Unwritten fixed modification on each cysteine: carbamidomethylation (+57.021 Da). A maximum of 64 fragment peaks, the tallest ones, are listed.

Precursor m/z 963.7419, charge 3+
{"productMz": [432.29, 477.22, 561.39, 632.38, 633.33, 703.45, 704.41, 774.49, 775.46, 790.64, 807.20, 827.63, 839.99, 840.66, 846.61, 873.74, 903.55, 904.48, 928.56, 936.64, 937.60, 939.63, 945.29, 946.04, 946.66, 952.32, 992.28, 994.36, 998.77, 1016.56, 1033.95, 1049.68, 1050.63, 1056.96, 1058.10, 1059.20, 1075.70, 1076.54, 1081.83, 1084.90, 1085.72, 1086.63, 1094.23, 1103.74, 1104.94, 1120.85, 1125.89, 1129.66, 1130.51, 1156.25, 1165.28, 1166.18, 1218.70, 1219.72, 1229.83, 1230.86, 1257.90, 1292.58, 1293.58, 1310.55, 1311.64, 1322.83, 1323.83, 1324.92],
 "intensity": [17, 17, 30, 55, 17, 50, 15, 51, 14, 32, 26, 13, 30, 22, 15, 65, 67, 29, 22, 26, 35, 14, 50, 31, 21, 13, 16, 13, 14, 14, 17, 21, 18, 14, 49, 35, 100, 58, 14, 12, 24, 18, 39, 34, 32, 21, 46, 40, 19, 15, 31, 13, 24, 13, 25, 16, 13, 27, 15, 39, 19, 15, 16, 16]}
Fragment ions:
  432.29 y3
  561.39 y4
  632.38 y5
  633.33 y5 M+1
  703.45 y6
  774.49 y7
  775.46 y7 M+1
  790.64 y14^2
  827.63 b13-H2O^2
  903.55 y8
  904.48 y8 M+1
  928.56 b15-H2O^2
  937.60 b15^2
  952.32 y16^2
  1016.56 y9
  1049.68 b17-H2O^2
  1094.23 b18^2
  1103.74 y10
  1129.66 b19^2
  1156.25 b20-H2O^2
  1165.28 b20^2
  1218.70 y11
  1219.72 y11 M+1
  1229.83 b21^2
  1292.58 b10-H2O
  1310.55 b10
  1311.64 b10 M+1
  1322.83 b22^2
Ranking:
* ELADNFCHYCPTYDSLEAAAEWAR (99%)
Molecular formula: C126H177N33O42S2
Precursor error: -4.6 ppm
Bond coverage: 12 of 23
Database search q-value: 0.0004
Taxon: Chlamydomonas reinhardtii

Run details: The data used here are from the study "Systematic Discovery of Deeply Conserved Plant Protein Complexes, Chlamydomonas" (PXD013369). This one is from Chlamydomonas reinhardtii. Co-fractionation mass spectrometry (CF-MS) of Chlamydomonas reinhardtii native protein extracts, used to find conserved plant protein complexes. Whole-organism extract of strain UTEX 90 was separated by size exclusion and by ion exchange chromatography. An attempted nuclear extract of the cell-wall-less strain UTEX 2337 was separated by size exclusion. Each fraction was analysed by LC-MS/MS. Recorded for this sample: run type: fraction series; strain: UTEX 2337 (cell wall-less); material: whole cells; extract: nuclear extract (CelLytic PN kit); method: size exclusion fractionation (BioSep-SEC-s4000), Orbitrap Fusion; fraction: 34. Digestion was done with trypsin. Fragment tolerance: 0.5 m/z.